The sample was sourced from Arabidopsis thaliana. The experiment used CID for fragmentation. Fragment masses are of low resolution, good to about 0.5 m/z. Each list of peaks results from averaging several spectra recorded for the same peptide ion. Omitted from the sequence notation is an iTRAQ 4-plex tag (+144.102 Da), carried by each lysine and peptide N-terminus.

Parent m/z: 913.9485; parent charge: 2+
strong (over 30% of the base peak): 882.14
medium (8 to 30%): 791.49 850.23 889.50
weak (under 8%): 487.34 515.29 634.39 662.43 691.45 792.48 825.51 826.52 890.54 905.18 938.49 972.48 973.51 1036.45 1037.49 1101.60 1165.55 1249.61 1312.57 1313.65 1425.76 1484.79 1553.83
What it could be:
- EQIFEM(+15.99)PTGGAAIM(+15.99)R | 99%
Calculated monoisotopic mass: 1825.8824 Da
Explained intensity: 32%
Backbone bonds with an ion: 7 of 14
Order taken from the database: P7-T8, G9-R15
Fragment ions:
mz,ion
487.34,a3
515.29,b3
662.43,b4
691.45,y7
791.49,b5
889.50,y9
890.54,y9 M+1
905.18,prec-18^2
938.49,b6
1036.45,y10
1037.49,y10 M+1
1165.55,y11
1312.57,y12
1313.65,y12 M+1
1425.76,y13
1553.83,y14